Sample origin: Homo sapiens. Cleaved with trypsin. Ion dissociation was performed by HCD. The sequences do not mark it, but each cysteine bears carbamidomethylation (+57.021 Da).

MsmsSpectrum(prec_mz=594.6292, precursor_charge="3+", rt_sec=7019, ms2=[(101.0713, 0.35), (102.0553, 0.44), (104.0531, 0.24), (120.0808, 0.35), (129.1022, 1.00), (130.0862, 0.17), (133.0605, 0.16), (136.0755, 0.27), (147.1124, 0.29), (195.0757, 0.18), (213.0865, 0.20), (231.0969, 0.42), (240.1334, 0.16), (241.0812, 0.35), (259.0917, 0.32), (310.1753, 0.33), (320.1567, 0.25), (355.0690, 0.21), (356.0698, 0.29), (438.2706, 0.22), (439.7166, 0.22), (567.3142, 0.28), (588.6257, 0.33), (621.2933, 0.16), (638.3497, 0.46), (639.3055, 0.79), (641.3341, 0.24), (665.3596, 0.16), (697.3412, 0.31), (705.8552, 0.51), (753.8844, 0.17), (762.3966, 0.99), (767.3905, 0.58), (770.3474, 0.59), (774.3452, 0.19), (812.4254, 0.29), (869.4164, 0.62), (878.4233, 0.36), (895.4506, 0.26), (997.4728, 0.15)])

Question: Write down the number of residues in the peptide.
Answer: Residues: 14.

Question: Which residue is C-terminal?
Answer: Lysine [K].

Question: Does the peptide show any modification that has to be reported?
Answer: No modifications to list.

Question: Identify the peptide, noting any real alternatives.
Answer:
1. EEIERMVQEAEKYK, 99%

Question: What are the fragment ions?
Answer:
| m/z | ion |
|---|---|
| 147.1124 | y1 |
| 310.1753 | y2 |
| 438.2706 | y3 |
| 567.3142 | y4 |
| 638.3497 | y5 |
| 767.3905 | y6 |
| 895.4506 | y7 |
| 641.3341 | y10++ |
| 705.8552 | y11++ |
| 762.3966 | y12++ |
| 259.0917 | b2 |
| 129.1022 | y1-H2O |
| 130.0862 | y1-NH3 |
| 878.4233 | y7-NH3 |
| 439.7166 | y7-NH3++ |
| 697.3412 | y11-NH3++ |
| 753.8844 | y12-NH3++ |
| 241.0812 | b2-H2O |
| 639.3055 | b5-H2O |
| 320.1567 | b5-H2O++ |
| 770.3474 | b6-H2O |
| 869.4164 | b7-H2O |
| 997.4728 | b8-H2O |
| 102.0553 | a1 |
| 231.0969 | a2 |
| 588.6257 | p-H2O+++ |
| 101.0713 | Imm-Q |
| 104.0531 | Imm-M |
| 136.0755 | Imm-Y |

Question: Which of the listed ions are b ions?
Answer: b2.

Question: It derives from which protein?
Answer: Heat shock 70 kDa protein 1A (HSPA1A, P0DMV8), residues 513 to 526.